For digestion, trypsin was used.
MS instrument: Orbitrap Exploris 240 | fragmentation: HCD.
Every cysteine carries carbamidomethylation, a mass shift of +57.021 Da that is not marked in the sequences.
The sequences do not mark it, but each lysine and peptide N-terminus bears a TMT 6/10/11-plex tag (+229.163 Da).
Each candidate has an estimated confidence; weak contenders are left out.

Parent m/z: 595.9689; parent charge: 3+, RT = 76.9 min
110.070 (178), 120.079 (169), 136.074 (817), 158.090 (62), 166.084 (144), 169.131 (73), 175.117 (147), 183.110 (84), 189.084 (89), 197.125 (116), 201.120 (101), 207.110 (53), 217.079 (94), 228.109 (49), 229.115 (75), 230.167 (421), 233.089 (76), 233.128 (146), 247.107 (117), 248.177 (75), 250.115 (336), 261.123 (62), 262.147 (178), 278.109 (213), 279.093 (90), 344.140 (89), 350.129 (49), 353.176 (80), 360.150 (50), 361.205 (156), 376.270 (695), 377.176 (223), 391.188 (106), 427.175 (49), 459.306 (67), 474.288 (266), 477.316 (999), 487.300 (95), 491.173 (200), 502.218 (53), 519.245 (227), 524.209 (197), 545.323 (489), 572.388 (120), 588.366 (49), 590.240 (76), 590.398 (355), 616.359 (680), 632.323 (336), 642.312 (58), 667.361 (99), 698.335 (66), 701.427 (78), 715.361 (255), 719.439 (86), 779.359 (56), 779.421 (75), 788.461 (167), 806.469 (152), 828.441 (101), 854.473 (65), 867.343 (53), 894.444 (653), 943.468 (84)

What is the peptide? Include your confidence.
MLAAYDLM[Oxidation]IQESR
Probability correct: 0.99

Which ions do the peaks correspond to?
Y immonium (136.074) | y1-17 (158.090) | y1 (175.117) | whole tag (230.167) | y2 (262.147) | internal-AYD (350.129) | b1 (361.205) | y3 (391.188) | b2 (474.288) | y4-17 (502.218) | y4 (519.245) | b3 (545.323) | a4 (588.366) | b4 (616.359) | y5 (632.323) | y6-64 (715.361) | y6 (779.359) | b5 (779.421) | y7-64 (828.441) | b6 (894.444) | y8-64 (943.468)

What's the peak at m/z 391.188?
The ion y3 gives the peak at m/z 391.188; it corresponds to the last 3 residues (ESR), charge 1+.

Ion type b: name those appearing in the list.
b1, b2, b3, b4, b5 and b6.

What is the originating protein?
Inactive phospholipase C-like protein 1 (Plcl1, Q3USB7), residues 968 to 980.

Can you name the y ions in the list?
y1, y2, y3, y4, y5 and y6.